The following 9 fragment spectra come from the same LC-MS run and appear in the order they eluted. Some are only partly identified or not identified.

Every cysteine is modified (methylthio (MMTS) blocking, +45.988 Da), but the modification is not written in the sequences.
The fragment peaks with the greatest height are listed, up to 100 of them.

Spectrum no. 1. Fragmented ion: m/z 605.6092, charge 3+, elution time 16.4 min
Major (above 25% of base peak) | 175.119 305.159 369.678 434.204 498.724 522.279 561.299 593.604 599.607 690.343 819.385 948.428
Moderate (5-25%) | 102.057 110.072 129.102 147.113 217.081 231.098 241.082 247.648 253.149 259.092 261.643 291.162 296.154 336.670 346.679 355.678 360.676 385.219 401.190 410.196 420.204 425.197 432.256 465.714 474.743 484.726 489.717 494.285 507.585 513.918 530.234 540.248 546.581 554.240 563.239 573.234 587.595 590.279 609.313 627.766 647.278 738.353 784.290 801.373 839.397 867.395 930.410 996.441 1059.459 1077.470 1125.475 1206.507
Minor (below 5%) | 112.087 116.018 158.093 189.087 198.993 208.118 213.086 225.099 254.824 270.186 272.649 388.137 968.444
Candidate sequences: unknown

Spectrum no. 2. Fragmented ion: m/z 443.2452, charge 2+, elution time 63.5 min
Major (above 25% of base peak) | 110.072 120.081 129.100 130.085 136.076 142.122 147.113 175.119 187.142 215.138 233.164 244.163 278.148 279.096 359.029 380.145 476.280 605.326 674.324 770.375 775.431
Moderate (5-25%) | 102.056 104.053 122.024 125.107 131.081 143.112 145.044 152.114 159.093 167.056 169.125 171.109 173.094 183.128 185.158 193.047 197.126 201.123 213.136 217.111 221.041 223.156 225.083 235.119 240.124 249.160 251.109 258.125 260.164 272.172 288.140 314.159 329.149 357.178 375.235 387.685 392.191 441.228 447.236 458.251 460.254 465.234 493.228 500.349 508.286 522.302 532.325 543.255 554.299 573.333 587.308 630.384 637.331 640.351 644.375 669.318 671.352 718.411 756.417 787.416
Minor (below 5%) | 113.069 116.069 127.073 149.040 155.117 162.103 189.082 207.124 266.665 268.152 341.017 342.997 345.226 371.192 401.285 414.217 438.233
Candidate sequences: {"TLYSFVR": "35%"}
Matched peaks: immonium Y 136.076, y(1) 175.119, immonium F 120.081, a(2) 187.142, b(2) 215.138, y(5) 671.352, b(2)-H2O 197.126, b(4) 465.234, y(4) 508.286

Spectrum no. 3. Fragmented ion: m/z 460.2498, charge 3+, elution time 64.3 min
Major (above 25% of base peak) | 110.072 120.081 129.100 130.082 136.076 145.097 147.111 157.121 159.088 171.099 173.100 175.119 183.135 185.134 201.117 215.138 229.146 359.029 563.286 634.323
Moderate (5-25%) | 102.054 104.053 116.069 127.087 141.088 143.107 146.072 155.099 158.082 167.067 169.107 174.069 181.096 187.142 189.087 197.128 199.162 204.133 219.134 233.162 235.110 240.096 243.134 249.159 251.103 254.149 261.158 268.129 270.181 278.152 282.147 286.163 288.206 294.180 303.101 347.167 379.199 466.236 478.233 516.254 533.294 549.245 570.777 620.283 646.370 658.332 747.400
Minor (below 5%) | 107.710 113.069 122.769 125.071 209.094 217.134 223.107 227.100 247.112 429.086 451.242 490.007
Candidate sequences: not identified

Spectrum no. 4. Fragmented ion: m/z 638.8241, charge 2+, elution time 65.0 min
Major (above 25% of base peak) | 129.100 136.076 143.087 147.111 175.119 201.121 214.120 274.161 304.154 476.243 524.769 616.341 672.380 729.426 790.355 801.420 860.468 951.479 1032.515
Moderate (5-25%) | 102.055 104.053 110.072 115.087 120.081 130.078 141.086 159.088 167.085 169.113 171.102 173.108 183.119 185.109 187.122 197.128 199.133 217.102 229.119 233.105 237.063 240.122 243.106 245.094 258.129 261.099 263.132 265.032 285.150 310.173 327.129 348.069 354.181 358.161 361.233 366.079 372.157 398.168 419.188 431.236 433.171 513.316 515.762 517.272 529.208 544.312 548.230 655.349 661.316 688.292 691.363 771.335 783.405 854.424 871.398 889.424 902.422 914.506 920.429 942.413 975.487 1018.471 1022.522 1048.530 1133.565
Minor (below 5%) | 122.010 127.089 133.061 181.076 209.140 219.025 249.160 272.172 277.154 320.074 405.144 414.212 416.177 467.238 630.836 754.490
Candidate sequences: {"DIPPYSQDTLK": "75%"}
Matched peaks: y(9)++ 524.769, a(2) 201.121, y(8) 951.479, immonium Y 136.076, y(1) 147.111, y(8)++ 476.243, y(9) 1048.530, y(7) 854.424, y(6) 691.363, b(2) 229.119, internal-PPYSQD 688.292, y(9)-H2O++ 515.762, y(8)-H2O++ 467.238

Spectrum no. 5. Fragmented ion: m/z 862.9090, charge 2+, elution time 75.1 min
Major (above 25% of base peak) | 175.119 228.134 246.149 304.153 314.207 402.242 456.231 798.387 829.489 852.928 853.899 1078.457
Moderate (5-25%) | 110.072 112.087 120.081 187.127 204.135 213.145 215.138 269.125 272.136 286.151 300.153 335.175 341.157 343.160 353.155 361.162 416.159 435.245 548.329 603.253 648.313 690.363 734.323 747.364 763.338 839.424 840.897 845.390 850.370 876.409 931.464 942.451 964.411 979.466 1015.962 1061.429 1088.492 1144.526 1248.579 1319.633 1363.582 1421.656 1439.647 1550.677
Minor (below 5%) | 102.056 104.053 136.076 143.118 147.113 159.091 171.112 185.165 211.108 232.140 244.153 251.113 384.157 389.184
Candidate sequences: {"ERDFTSLENTVEER": "80%"}
Matched peaks: parent-H2O++ 853.899, y(1) 175.119, y(13)++ 798.387, y(7) 876.409, b(12) 1421.656, y(6) 747.364, b(2) 286.151, b(2)-NH3 269.125, immonium R-NH3 112.087, immonium F 120.081, a(1) 102.056

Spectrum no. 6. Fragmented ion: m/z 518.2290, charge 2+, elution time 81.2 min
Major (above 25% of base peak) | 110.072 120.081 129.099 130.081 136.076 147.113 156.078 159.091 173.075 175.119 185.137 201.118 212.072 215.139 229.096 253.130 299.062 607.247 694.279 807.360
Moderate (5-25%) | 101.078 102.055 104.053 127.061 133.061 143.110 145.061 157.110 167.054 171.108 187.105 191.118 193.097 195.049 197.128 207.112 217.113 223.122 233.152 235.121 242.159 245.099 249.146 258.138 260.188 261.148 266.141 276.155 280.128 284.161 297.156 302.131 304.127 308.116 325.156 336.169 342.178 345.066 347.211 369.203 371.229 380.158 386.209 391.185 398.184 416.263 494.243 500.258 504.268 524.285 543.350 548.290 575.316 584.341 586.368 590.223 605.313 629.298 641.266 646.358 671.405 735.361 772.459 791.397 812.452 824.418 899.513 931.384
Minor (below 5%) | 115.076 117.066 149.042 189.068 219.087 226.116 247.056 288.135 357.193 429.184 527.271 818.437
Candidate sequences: {"NNLSPCWR": "45%"}
Matched peaks: y(4) 607.247, immonium W 159.091, b(2) 229.096, y(5) 694.279, y(6) 807.360, y(1) 175.119, y(1)-H2O 157.110, b(3)-NH3 325.156, b(3) 342.178, y(4)-NH3 590.223, y(4)++ 304.127

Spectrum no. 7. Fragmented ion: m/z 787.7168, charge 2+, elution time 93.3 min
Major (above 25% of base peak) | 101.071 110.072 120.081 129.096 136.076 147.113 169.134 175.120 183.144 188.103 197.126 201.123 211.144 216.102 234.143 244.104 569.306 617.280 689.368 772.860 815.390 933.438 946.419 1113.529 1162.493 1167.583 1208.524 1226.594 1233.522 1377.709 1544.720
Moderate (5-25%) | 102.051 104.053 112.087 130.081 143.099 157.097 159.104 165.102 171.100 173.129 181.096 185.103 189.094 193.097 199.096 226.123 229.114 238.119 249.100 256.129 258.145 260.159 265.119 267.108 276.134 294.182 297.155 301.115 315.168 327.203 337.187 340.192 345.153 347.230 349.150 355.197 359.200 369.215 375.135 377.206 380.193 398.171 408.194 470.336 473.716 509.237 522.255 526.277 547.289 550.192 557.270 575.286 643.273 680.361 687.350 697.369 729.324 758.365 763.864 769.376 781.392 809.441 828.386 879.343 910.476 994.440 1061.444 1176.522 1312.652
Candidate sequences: unknown

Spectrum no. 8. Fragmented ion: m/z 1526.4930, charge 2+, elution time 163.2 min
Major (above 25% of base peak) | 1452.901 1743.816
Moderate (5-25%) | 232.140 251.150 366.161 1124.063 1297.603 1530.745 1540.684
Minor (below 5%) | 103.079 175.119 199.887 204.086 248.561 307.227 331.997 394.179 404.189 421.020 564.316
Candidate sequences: no confident match

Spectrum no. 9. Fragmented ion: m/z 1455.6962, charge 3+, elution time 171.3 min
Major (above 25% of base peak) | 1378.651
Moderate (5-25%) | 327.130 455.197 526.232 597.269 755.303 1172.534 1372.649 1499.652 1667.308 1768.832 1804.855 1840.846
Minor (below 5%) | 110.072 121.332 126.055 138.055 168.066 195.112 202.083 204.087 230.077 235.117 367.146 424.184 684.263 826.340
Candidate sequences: unassigned

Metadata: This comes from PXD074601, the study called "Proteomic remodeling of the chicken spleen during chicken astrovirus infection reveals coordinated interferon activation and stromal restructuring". Sample species: Gallus gallus. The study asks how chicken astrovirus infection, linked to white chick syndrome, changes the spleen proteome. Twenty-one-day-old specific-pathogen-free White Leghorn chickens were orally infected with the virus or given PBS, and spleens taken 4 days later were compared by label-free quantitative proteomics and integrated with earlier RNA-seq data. Spleen homogenized in SDS buffer, FASP digestion with trypsin/LysC after TCEP reduction and MMTS alkylation; nanoAcquity UPLC RP-18 160 min gradient, Q Exactive, data-dependent top-12 MS/MS, label-free quantification. Peptides were generated by digestion with trypsin. Run on Q Exactive.